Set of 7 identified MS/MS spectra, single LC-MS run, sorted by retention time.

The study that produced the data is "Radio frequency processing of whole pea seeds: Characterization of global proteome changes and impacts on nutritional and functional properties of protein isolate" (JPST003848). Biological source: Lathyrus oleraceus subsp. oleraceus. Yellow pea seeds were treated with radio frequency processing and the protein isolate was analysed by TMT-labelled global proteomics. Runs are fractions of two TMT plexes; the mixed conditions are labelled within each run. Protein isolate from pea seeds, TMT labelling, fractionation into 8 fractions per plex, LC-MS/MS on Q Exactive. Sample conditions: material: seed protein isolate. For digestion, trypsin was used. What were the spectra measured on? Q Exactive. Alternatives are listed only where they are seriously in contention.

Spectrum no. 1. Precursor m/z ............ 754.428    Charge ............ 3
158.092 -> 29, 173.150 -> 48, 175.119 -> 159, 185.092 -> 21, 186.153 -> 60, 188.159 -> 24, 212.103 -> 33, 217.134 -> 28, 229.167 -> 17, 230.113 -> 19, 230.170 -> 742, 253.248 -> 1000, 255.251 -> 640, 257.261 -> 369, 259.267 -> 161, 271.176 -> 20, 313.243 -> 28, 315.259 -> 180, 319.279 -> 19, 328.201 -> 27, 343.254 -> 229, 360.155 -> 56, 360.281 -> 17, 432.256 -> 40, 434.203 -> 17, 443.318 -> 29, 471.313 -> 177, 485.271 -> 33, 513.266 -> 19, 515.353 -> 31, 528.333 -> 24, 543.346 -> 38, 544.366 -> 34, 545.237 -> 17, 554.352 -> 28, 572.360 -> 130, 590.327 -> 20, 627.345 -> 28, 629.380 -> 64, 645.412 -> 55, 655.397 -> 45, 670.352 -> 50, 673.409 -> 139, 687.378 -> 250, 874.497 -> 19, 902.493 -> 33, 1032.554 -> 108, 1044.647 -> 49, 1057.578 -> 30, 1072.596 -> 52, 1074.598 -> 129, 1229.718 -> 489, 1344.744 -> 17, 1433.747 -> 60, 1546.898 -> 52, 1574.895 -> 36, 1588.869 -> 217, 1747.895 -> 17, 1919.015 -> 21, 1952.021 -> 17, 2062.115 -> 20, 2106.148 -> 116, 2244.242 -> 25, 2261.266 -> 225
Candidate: (tmt)-IQTTPFDGQK(tmt)PGTSGLR - very high
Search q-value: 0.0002
Fragment annotation:
| m/z | ion |
|---|---|
| 158.092 | y1-NH3 |
| 175.119 | y1 |
| 230.170 | intact tag |
| 271.176 | y2-NH3 |
| 315.259 | a1 |
| 328.201 | y3-NH3 |
| 343.254 | b1 |
| 360.155 | internal-PFD |
| 432.256 | y4 |
| 443.318 | a2 |
| 471.313 | b2 |
| 513.266 | internal-PGTSGL |
| 543.346 | internal-GQK(tmt) |
| 544.366 | a3 |
| 545.237 | internal-PFDGQ |
| 554.352 | b3-H2O |
| 572.360 | b3 |
| 590.327 | y6 |
| 645.412 | a4 |
| 655.397 | b4-H2O |
| 670.352 | y7-NH3 |
| 673.409 | b4 |
| 687.378 | y7 |
| 902.493 | internal-PFDGQK(tmt) |
| 1032.554 | b7 |
| 1229.718 | y10 |
| 1344.744 | y11 |
| 1546.898 | a10 |
| 1574.895 | b10 |
| 1588.869 | y13 |
| 1919.015 | y16 |
| 2261.266 | prec |

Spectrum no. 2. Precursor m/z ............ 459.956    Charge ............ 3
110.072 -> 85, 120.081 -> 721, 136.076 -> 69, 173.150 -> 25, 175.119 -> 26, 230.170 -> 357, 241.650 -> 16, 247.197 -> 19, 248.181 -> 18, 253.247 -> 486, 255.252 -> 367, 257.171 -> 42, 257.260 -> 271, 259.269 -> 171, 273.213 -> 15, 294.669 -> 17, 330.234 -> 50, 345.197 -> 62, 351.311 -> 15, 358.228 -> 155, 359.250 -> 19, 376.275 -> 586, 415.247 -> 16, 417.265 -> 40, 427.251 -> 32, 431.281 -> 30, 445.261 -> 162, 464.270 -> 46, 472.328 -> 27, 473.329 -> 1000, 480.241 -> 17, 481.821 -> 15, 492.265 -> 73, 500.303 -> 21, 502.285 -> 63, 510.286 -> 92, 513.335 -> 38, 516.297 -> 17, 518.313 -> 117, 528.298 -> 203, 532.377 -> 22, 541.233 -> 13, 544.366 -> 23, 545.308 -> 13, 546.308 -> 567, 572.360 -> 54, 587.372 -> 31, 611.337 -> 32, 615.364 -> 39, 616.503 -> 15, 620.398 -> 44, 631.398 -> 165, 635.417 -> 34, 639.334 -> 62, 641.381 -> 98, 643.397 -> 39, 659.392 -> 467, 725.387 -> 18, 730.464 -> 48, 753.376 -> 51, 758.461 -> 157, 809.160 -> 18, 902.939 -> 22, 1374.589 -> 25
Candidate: (tmt)-QSTLVFPK(tmt) - very high
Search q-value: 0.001
Fragment annotation:
| m/z | ion |
|---|---|
| 120.081 | imm. F |
| 230.170 | intact tag |
| 330.234 | a1 |
| 358.228 | b1 |
| 359.250 | y1-NH3 |
| 376.275 | y1 |
| 417.265 | a2 |
| 427.251 | b2-H2O |
| 445.261 | b2 |
| 473.329 | y2 |
| 518.313 | a3 |
| 528.298 | b3-H2O |
| 546.308 | b3 |
| 620.398 | y3 |
| 631.398 | a4 |
| 641.381 | b4-H2O |
| 659.392 | b4 |
| 730.464 | a5 |
| 758.461 | b5 |

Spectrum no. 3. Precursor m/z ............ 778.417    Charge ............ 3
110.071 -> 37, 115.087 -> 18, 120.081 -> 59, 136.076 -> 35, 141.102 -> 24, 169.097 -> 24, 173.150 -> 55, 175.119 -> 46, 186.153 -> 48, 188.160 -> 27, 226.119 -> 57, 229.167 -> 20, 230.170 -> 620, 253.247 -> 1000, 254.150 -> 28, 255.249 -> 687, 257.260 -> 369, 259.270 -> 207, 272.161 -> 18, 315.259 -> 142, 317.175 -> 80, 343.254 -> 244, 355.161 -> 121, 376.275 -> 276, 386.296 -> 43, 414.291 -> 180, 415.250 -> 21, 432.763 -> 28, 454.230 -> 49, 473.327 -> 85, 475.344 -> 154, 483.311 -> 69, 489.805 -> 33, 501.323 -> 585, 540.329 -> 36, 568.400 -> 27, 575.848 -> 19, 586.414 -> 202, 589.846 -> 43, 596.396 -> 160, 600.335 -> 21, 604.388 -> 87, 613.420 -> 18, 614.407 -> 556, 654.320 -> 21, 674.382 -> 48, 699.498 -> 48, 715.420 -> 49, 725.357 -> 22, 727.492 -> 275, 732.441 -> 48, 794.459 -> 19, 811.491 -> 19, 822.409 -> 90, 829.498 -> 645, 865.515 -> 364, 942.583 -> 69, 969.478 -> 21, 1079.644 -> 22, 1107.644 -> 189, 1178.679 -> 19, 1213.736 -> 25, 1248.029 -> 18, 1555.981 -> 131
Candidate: (tmt)-K(tmt)YDLEAWFPASQTYR - high
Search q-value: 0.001
Fragment annotation:
| m/z | ion |
|---|---|
| 120.081 | imm. F |
| 136.076 | imm. Y |
| 175.119 | y1 |
| 230.170 | intact tag |
| 489.805 | b4(2+) |
| 589.846 | b6(2+) |
| 654.320 | y5 |
| 725.357 | y6 |
| 822.409 | y7 |
| 865.515 | b3 |
| 969.478 | y8 |
| 1079.644 | a5 |
| 1107.644 | b5 |
| 1178.679 | b6 |
Looks chimeric with: (tmt)-LASLIPQEVK(tmt), 2+, precursor 778.50. Ions: y1 376.275, b2 414.291, y2 475.344, b3 501.323, y3 604.388, b4 614.407, b5 727.492, y4 732.441, y5 829.498, y6 942.583, y9 1213.736

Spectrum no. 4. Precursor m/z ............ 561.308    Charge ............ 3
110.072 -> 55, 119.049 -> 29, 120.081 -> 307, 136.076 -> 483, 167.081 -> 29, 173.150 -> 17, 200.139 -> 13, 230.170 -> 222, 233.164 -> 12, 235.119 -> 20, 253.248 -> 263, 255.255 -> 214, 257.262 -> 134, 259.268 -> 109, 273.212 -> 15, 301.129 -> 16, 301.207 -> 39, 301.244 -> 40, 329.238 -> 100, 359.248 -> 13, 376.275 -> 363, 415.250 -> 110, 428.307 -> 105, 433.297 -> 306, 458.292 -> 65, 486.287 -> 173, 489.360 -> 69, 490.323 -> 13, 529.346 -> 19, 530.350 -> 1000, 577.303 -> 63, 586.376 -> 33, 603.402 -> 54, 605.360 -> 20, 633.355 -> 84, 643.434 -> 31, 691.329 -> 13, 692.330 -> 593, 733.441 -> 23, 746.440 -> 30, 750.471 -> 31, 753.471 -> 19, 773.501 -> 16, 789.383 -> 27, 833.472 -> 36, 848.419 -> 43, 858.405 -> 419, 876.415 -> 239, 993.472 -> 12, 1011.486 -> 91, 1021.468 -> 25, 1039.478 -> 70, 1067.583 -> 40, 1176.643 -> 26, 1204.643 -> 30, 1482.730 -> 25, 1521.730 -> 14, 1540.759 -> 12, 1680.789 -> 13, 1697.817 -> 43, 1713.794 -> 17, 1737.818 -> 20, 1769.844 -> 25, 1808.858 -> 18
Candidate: [+229.1629]-VVC[+45.9877]DPSYLPGK[+229.1629] - high
Source protein: Guanosine nucleotide diphosphate dissociation inhibitor (KIW84_071644, A0A9D4VKR1)
Protein's organism: Pisum sativum
Fragment annotation:
| m/z | ion |
|---|---|
| 136.076 | imm. Y |
| 230.170 | intact tag |
| 301.244 | a1 |
| 329.238 | b1 |
| 359.248 | y1-NH3 |
| 376.275 | y1 |
| 428.307 | b2 |
| 433.297 | y2 |
| 530.350 | y3 |
| 577.303 | b3 |
| 643.434 | y4 |
| 692.330 | b4 |
| 789.383 | b5 |
| 848.419 | a6 |
| 858.405 | b6-H2O |
| 876.415 | b6 |
| 1011.486 | a7 |
| 1021.468 | b7-H2O |
| 1039.478 | b7 |

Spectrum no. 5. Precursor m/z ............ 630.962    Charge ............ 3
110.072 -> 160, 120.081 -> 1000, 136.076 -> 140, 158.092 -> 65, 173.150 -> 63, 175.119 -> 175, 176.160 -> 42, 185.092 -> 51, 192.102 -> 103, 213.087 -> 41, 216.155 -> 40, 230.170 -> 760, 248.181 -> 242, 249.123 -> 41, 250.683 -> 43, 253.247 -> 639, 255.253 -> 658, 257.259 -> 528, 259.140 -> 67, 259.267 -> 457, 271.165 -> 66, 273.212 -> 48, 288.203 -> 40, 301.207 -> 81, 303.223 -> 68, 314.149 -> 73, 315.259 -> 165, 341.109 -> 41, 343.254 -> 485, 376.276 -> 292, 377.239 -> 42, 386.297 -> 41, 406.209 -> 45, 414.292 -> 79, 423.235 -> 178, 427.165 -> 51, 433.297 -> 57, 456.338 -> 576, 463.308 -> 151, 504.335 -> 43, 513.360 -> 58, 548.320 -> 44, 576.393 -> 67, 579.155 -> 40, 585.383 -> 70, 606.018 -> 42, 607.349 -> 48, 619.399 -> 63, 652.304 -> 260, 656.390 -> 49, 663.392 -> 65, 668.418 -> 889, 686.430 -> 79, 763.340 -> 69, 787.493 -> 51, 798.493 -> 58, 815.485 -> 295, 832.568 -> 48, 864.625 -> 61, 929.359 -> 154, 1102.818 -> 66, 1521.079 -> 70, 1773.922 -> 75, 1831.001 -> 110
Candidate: [+229.1629]-IIPDFM[+15.9949]C[+45.9877]QGGDFTR - high
Source protein: Peptidyl-prolyl cis-trans isomerase (KIW84_030269, A0A9D5ATP2)
Protein's organism: Pisum sativum
Fragment annotation:
| m/z | ion |
|---|---|
| 120.081 | imm. F |
| 158.092 | y1-NH3 |
| 175.119 | y1 |
| 185.092 | internal-PD-CO |
| 213.087 | internal-PD |
| 230.170 | intact tag |
| 249.123 | internal-FT |
| 259.140 | y2-NH3 |
| 315.259 | a1 |
| 343.254 | b1 |
| 406.209 | y3-NH3 |
| 423.235 | y3 |
| 456.338 | b2 |
| 652.304 | y6 |
| 668.418 | b4 |
| 763.340 | y7-NH3 |
| 787.493 | a5 |
| 815.485 | b5 |
| 929.359 | y8 |

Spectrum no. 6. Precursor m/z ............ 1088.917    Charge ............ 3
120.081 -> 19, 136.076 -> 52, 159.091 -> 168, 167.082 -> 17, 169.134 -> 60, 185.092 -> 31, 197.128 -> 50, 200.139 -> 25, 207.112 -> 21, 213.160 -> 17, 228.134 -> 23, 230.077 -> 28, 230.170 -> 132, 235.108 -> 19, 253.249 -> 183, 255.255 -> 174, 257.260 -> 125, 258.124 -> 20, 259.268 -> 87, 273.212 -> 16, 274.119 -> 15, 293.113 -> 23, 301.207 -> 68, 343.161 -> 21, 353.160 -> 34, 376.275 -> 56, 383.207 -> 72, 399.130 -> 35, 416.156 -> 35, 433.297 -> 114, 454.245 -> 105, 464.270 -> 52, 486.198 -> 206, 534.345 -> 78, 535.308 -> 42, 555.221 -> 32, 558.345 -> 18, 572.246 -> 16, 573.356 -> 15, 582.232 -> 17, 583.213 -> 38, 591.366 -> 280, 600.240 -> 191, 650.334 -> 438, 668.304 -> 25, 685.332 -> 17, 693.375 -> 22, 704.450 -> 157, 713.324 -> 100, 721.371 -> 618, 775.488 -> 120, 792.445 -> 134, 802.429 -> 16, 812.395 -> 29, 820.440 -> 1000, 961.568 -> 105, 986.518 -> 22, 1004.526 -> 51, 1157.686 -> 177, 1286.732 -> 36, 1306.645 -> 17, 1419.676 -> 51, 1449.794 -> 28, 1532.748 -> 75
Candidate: (tmt)-AYADAVPSWDNIVIAYEPVWAIGTGK(tmt) - very high
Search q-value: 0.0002
Source protein: Triosephosphate isomerase, chloroplastic (KIW84_031555, A0A9D5B0R7)
Protein's organism: Pisum sativum
Fragment annotation:
| m/z | ion |
|---|---|
| 136.076 | imm. Y |
| 159.091 | imm. W |
| 167.082 | internal-PS-H2O |
| 169.134 | internal-VP-CO |
| 185.092 | internal-PS |
| 197.128 | internal-VP |
| 200.139 | internal-NI-CO |
| 207.112 | internal-YA-CO |
| 213.160 | internal-IV |
| 228.134 | internal-NI |
| 230.077 | internal-DN |
| 230.170 | intact tag |
| 235.108 | internal-YA |
| 258.124 | internal-WA |
| 273.212 | a1 |
| 274.119 | internal-SW |
| 293.113 | internal-YE |
| 301.207 | b1 |
| 343.161 | internal-DNI |
| 376.275 | y1 |
| 383.207 | internal-PVW |
| 416.156 | internal-WDN |
| 433.297 | y2 |
| 454.245 | internal-PVWA |
| 464.270 | b2 |
| 486.198 | internal-PSWD |
| 534.345 | y3 |
| 535.308 | b3 |
| 573.356 | y4-H2O |
| 591.366 | y4 |
| 600.240 | internal-PSWDN |
| 650.334 | b4 |
| 693.375 | a5 |
| 704.450 | y5 |
| 713.324 | internal-PSWDNI |
| 721.371 | b5 |
| 775.488 | y6 |
| 792.445 | a6 |
| 802.429 | b6-H2O |
| 820.440 | b6 |
| 961.568 | y7 |
| 986.518 | b8-H2O |
| 1004.526 | b8 |
| 1157.686 | y9 |
| 1286.732 | y10 |
| 1419.676 | b11 |
| 1449.794 | y11 |
| 1532.748 | b12 |

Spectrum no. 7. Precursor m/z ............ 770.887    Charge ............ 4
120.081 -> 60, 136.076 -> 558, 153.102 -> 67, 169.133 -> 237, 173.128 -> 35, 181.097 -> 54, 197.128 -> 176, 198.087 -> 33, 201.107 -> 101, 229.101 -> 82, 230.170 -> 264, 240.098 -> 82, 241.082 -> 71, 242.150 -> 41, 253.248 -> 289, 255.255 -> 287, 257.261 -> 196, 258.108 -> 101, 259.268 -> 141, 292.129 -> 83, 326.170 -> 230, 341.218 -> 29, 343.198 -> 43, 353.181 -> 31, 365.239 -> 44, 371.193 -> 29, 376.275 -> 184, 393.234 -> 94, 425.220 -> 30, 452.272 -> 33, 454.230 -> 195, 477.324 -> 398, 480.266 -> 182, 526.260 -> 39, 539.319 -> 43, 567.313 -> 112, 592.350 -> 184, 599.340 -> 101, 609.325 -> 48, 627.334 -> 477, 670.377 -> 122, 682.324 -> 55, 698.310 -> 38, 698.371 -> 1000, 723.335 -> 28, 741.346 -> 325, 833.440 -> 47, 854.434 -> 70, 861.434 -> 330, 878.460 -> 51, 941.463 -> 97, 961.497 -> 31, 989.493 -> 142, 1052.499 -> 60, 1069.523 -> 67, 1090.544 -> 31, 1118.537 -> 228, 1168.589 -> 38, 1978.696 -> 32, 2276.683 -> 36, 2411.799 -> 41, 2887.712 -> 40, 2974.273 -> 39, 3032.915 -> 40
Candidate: [+229.1629]-YSFAYQEPMPVEQLVQSLC[+45.9877]DTK[+229.1629] - high
Fragment annotation:
| m/z | ion |
|---|---|
| 120.081 | imm. F |
| 136.076 | imm. Y |
| 169.133 | internal-PV-CO |
| 197.128 | internal-PV |
| 201.107 | internal-PM-CO |
| 229.101 | internal-PM |
| 230.170 | intact tag |
| 240.098 | internal-QE-H2O |
| 242.150 | internal-QL |
| 258.108 | internal-QE |
| 292.129 | internal-YQ |
| 326.170 | internal-PVE |
| 341.218 | internal-QLV |
| 353.181 | internal-EQL-H2O |
| 365.239 | a1 |
| 371.193 | internal-EQL |
| 376.275 | y1 |
| 393.234 | b1 |
| 425.220 | internal-PMPV |
| 452.272 | a2 |
| 454.230 | internal-PVEQ |
| 477.324 | y2 |
| 480.266 | b2 |
| 526.260 | y7-H2O(2+) |
| 567.313 | internal-PVEQL |
| 592.350 | y3 |
| 599.340 | a3 |
| 609.325 | b3-H2O |
| 627.334 | b3 |
| 670.377 | a4 |
| 682.324 | internal-PMPVEQ |
| 698.371 | b4 |
| 723.335 | y4-H2O |
| 741.346 | y4 |
| 833.440 | a5 |
| 854.434 | y5 |
| 861.434 | b5 |
| 941.463 | y6 |
| 961.497 | a6 |
| 989.493 | b6 |
| 1052.499 | y7-NH3 |
| 1069.523 | y7 |
| 1090.544 | a7 |
| 1118.537 | b7 |
| 1168.589 | y8 |